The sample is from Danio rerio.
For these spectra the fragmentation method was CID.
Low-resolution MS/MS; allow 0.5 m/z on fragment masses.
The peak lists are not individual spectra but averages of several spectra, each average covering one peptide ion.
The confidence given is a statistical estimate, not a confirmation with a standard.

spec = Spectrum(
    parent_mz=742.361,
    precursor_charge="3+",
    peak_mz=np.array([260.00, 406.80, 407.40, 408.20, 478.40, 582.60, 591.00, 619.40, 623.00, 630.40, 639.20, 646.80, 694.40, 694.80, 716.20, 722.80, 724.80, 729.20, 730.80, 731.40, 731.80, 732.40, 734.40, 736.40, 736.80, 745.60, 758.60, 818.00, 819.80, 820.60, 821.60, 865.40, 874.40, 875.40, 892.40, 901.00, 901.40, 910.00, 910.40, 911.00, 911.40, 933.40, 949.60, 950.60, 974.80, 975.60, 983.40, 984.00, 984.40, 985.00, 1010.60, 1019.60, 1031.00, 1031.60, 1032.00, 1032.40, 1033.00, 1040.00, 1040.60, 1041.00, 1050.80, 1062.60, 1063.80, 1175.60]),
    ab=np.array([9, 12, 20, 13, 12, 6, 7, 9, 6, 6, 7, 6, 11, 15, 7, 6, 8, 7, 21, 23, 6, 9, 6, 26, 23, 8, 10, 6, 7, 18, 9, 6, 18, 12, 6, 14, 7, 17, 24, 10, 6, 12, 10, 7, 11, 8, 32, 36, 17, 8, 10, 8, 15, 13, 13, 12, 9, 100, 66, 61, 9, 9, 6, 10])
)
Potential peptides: {"STAISM[+15.9949]YYELTENDLAFIK": "almost certain, 99%"}
Formula: C100H153N21O34S
Calculated monoisotopic mass: 2224.0610 Da
Explained intensity: 38%
Backbone bonds with an ion: 9 of 18
Protein match: Elongation factor 2b (eef2b, Q6P3J5)
Taxon: Danio rerio
Residues the ladder does not order: S1-Y8, N13-D14, F17-I18
Peak assignments: 407.40 is y3; 478.40 is y4; 582.60 is y10²⁺; 639.20 is b11²⁺; 646.80 is y11²⁺; 694.40 is b12-H2O²⁺; 736.80 is p-H2O³⁺; 818.00 is b14²⁺; 820.60 is y7; 821.60 is y7+i; 865.40 is b15-H2O²⁺; 901.00 is b16-H2O²⁺; 910.40 is b16²⁺; 933.40 is b8; 949.60 is y8; 950.60 is y8+i; 974.80 is b17-H2O²⁺ or y16-H2O²⁺; 983.40 is b17²⁺ or y16²⁺; 1040.00 is b18²⁺; 1050.80 is y9; 1062.60 is b9; 1175.60 is b10